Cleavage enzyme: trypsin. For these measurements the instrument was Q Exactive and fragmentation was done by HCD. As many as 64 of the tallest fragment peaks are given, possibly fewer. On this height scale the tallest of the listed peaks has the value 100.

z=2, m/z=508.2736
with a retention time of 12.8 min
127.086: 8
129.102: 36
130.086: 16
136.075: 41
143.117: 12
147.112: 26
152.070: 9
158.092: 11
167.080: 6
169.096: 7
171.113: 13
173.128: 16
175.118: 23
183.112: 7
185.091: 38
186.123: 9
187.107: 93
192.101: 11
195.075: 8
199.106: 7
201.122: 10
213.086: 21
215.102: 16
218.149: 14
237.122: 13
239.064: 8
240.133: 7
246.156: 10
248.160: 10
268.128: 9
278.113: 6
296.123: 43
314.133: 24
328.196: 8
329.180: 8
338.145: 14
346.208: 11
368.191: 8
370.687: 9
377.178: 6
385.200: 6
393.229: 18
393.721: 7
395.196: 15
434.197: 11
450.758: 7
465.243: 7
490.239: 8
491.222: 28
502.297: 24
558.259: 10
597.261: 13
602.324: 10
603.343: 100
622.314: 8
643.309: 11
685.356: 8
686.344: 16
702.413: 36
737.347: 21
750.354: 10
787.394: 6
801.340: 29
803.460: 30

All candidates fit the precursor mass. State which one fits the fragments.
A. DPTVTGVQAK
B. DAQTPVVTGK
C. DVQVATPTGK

Pick A, DPTVTGVQAK.

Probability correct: 0.99
Interpreted peaks: 129.102 y(1)-H2O | 130.086 y(1)-NH3 | 147.112 y(1) | 171.113 internal PT-CO | 185.091 a(2) | 195.075 b(2)-H2O | 199.106 internal PT | 201.122 y(2)-NH3 | 213.086 b(2) | 218.149 y(2) | 296.123 b(3)-H2O | 314.133 b(3) | 328.196 y(3)-H2O | 329.180 y(3)-NH3 | 346.208 y(3) | 393.229 y(8)-H2O++ | 393.721 y(8)-NH3++ | 395.196 b(4)-H2O | 450.758 y(9)++ | 502.297 y(5) | 603.343 y(6) | 702.413 y(7) | 803.460 y(8)